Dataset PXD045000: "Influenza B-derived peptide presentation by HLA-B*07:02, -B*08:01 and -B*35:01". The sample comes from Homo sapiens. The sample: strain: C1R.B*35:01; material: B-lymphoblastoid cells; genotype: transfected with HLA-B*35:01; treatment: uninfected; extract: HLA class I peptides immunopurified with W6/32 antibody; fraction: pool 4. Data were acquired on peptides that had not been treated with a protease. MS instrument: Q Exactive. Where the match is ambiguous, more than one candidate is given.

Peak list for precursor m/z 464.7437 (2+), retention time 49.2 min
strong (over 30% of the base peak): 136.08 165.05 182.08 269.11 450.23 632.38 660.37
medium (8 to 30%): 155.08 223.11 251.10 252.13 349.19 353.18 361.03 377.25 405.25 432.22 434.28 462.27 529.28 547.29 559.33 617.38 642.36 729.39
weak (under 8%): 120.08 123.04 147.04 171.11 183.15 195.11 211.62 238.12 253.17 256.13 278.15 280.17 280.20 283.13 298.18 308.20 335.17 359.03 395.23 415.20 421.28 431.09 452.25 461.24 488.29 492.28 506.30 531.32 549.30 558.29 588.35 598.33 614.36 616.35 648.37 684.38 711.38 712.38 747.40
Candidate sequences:
- TPGPPPISY: confident
Calculated monoisotopic mass: 927.4702 Da
Mass error: +2.9 ppm
Stretches of unproven order: T1-G3
Matched peaks: 182.08 = y1; 269.11 = y2; 450.23 = b5; 136.08 = immonium Y; 632.38 = a7; 660.37 = b7; 642.36 = b7-18; 547.29 = b6; 405.25 = internal-PPPI; 353.18 = b4; 432.22 = b5-18; 349.19 = internal-PGPP; 729.39 = b8-18; 559.33 = internal-PGPPPI; 251.10 = y2-18; 252.13 = internal-PGP; 529.28 = b6-18; 155.08 = internal-PG; 335.17 = b4-18; 395.23 = internal-PPIS; 747.40 = b8; 308.20 = internal-PPI; 256.13 = b3; 238.12 = b3-18; 558.29 = y5-18; 492.28 = internal-PPPIS; 171.11 = a2; 298.18 = internal-PIS; 195.11 = internal-PP; 280.17 = internal-PIS-18; 461.24 = y4-18